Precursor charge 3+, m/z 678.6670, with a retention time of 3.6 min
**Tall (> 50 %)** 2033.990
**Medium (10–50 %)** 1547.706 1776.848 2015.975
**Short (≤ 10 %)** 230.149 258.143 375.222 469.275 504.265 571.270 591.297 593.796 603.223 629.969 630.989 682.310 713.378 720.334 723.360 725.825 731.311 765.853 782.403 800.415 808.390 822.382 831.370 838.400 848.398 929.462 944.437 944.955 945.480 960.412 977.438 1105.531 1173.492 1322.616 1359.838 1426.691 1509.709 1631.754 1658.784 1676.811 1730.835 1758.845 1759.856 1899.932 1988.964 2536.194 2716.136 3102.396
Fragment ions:
m/z 230.149: a2
m/z 258.143: b2
m/z 375.222: y3
m/z 469.275: b4-H2O
m/z 504.265: y4
m/z 571.270: internal-PETDK
m/z 591.297: y5
m/z 593.796: b10(2+)
m/z 713.378: b6
m/z 720.334: y6
m/z 725.825: y12(2+)
m/z 765.853: b13(2+)
m/z 831.370: y7-NH3
m/z 838.400: y14(2+)
m/z 848.398: y7
m/z 929.462: b8
m/z 944.437: b16(2+)
m/z 945.480: y16(2+)
m/z 960.412: y8-NH3
m/z 977.438: y8
m/z 1105.531: y9
m/z 1426.691: b12-NH3
m/z 1547.706: y13
m/z 1658.784: y14-NH3
m/z 1730.835: a15
m/z 1758.845: b15
m/z 1759.856: b15 isotope
m/z 1776.848: y15
m/z 2033.990: p
Best candidate: (cam)-SLTKPETDKEQESEVEK
Confidence: 85%
Could also be: anything else 15%
Mods: carbamidomethylation on the N-terminus
Chemical formula: C84H140N22O36
Monoisotopic mass: 2032.9801 Da
Matched intensity: 79%
Measured neutral mass: 2032.979 Da

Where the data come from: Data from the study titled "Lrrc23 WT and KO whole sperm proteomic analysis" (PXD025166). Biological source: Mus musculus. Sperm lysed in 6 M urea, methanol-chloroform precipitation, Rapigest, DTT reduction, iodoacetamide alkylation, in-solution trypsin digestion, C18 tip cleanup; nanoLC C18 18-min gradient on timsTOF Pro, positive mode. Conditions of this sample: material: sperm; genotype: wild type; extract: urea lysate, trypsin digest. Enzyme: trypsin. The mass spectrometer used for acquisition was timsTOF Pro.